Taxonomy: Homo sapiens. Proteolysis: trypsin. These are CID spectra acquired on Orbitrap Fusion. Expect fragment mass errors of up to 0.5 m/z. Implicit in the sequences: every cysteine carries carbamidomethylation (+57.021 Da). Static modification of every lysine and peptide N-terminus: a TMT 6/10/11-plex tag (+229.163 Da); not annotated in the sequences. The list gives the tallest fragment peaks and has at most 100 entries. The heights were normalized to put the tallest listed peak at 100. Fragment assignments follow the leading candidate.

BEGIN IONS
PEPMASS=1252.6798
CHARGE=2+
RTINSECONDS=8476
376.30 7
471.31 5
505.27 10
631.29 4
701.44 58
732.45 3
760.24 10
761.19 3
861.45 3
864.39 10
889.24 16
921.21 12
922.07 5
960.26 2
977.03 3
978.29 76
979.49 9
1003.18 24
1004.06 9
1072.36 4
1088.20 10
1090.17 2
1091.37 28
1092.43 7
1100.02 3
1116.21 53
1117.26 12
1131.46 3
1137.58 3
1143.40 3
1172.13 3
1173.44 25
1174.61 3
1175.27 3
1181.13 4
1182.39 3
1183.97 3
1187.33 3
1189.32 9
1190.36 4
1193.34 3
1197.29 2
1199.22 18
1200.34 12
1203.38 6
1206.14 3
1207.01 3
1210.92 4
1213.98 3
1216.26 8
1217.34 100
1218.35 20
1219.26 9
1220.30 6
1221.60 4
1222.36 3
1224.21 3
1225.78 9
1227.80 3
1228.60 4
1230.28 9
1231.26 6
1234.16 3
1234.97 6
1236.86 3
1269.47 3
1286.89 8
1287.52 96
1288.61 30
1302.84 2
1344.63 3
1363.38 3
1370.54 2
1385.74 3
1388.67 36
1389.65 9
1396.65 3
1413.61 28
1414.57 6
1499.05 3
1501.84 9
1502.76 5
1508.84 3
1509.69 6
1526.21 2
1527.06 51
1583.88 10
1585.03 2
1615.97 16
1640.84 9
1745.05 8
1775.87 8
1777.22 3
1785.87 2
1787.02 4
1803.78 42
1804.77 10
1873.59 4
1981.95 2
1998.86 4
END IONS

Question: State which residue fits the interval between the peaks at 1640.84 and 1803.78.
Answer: The step is 162.94; tyrosine (Y) has residue mass 163.06 and matches it.

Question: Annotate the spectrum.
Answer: 376.30: y(1) | 505.27: y(2) | 701.44: y(4) | 864.39: y(5) | 921.21: y(6) | 978.29: y(7) | 1091.37: y(8) | 1287.52: y(10) | 1388.67: y(11) | 1501.84: y(12) | 1615.97: y(13) | 471.31: b(2) | 631.29: b(3) | 760.24: b(4) | 889.24: b(5) | 1003.18: b(6) | 1116.21: b(7) | 1217.34: b(8) | 1413.61: b(10) | 1583.88: b(12) | 1640.84: b(13) | 1803.78: b(14) | 1173.44: y(9)-NH3 | 1269.47: y(10)-H2O | 1370.54: y(11)-H2O | 1199.22: b(8)-H2O | 1396.65: b(10)-NH3 | 1509.69: b(11)-NH3 | 1785.87: b(14)-H2O | 1981.95: b(16)-H2O | 1189.32: a(8) | 1775.87: a(14) | 761.19: b(4) 13C | 922.07: y(6) 13C | 979.49: y(7) 13C | 1004.06: b(6) 13C | 1092.43: y(8) 13C | 1117.26: b(7) 13C | 1174.61: y(9)-NH3 13C | 1218.35: b(8) 13C | 1288.61: y(10) 13C | 1389.65: y(11) 13C | 1414.57: b(10) 13C | 1502.76: y(12) 13C | 1585.03: b(12) 13C | 1804.77: b(14) 13C

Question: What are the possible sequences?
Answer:
1. IQCEENLTPVIGGYPVEK, 0.99

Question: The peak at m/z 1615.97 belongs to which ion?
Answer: The signal at m/z 1615.97 corresponds to y(13), namely the last 13 residues (NLTPVIGGYPVEK), charge 1+.